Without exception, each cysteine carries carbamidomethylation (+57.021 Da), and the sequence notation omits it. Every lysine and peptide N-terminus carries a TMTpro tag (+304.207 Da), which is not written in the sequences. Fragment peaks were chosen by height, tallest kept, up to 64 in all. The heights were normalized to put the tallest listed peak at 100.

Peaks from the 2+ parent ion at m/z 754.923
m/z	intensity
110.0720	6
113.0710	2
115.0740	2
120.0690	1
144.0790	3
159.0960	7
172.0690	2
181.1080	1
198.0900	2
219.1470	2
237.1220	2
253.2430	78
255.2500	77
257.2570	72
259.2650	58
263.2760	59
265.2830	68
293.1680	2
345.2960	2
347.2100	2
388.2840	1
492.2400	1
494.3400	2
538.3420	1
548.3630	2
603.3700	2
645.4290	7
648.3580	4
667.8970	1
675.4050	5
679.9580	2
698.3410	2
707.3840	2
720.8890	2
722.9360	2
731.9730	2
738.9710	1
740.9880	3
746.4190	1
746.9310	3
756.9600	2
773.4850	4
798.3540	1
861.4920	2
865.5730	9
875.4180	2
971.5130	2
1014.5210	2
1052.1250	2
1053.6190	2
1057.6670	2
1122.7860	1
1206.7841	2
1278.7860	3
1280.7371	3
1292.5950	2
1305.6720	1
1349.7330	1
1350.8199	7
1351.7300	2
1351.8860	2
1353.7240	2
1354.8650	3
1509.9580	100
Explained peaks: 110.0720 [Imm-H]; 538.3420 [y2]; 648.3580 [b4]; 675.4050 [y3]; 746.4190 [parent-NH3^2]; 861.4920 [y4]; 971.5130 [b6]
Proposed peptide: TGNAWHSK, probability 90%
PTMs: only the fixed ones | Explained intensity: 3% | Bond coverage: 3 of 7 | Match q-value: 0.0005 | Neutral mass: 1507.831 Da | Order not shown by the fragments: T1-A4, S7-K8

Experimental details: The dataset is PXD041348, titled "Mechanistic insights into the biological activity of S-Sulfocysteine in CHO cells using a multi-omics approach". Species: Cricetulus griseus. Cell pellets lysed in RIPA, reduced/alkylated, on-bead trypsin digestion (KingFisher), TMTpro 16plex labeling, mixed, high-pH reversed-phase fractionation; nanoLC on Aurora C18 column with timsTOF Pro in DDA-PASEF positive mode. The sample: run type: fraction series; strain: CHO-K1 GS; material: cells; extract: tryptic peptides, high pH reversed-phase fraction; fraction: fraction 4. Enzymatic digestion was performed using trypsin. Source instrument: timsTOF Pro.